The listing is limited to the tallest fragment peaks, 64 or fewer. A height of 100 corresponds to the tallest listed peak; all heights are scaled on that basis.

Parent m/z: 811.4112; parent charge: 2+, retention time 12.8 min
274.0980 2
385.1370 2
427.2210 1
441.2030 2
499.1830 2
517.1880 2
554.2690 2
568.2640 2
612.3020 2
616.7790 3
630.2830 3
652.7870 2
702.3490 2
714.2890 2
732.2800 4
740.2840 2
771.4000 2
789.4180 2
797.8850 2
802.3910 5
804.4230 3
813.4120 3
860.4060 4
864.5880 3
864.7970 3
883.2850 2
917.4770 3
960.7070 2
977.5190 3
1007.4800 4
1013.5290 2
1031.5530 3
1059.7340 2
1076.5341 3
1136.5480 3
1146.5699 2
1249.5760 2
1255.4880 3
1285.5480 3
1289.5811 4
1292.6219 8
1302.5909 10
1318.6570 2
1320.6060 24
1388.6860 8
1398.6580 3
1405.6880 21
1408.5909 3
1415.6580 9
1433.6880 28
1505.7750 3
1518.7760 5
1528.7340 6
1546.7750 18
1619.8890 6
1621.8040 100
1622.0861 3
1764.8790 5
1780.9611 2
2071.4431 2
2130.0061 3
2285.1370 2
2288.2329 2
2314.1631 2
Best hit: DGTENKSKFGANAILG, almost certain, 99%
Molecular formula: C69H112N20O25
Precursor error: -1.8 ppm
Matched intensity: 68%
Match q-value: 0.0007
Observed mass: 1620.808 Da
Fragment ions: b3 (274.0980); b4-H2O (385.1370); b5-H2O (499.1830); b5 (517.1880); b11 2+ (568.2640); b12-NH3 2+ (616.7790); b7-H2O (714.2890); precursor-H2O 2+ (802.3910); b8 (860.4060); y10 (977.5190); b9 (1007.4800); b12 (1249.5760); a13 (1292.6219); b13-H2O (1302.5909); b13 (1320.6060); a14 (1405.6880); b14-H2O (1415.6580); b14 (1433.6880); a15 (1518.7760); b15 (1546.7750); precursor (1621.8040)

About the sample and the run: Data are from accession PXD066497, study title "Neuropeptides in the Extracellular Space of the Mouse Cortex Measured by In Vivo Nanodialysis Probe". The sample was taken from Mus musculus. Sample preparation did not include digestion with a protease. Source instrument: timsTOF Pro.